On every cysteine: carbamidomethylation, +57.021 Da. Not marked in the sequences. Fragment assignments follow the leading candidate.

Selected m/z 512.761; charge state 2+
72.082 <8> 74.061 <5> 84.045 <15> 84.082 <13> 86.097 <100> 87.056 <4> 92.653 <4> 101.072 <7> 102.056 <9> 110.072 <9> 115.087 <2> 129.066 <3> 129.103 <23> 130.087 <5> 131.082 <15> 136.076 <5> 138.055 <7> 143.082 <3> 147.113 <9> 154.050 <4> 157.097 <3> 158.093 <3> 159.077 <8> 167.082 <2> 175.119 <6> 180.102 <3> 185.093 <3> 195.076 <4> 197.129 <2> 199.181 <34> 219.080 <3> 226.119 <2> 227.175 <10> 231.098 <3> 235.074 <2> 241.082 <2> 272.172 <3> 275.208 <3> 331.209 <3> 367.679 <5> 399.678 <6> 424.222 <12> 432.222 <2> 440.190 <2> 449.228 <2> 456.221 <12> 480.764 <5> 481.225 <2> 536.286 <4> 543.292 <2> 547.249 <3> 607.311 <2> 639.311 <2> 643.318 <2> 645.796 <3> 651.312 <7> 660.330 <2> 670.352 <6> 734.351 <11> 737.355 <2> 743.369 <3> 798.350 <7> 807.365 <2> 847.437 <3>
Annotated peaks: 147.113 [y1] | 275.208 [y2] | 536.286 [y4] | 651.312 [y5] | 798.350 [y6] | 399.678 [y6++] | 456.221 [y7++] | 227.175 [b2] | 129.103 [y1-H2O] | 130.087 [y1-NH3] | 734.351 [y6-CH4SO] | 367.679 [y6-CH4SO++] | 847.437 [y7-CH4SO] | 424.222 [y7-CH4SO++] | 199.181 [a2] | 480.764 [precursor-CH4SO++] | 84.082 [immonium K-NH3] | 86.097 [immonium L/I] | 87.056 [immonium N]
Matches:
1) ILM[Oxidation]DNM[Oxidation]KK (prob. 0.99)
Monoisotopic mass: 1023.5093 Da
Matched intensity: 59%
Bonds covered: 6 of 7
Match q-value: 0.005
From protein: Anterior gradient 2 (AGR2, A0A671U4C8)
Location: 173-180

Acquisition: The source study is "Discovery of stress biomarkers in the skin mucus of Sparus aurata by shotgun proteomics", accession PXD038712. The sample is from Sparus aurata. The digestion used trypsin. These spectra were measured on Q Exactive.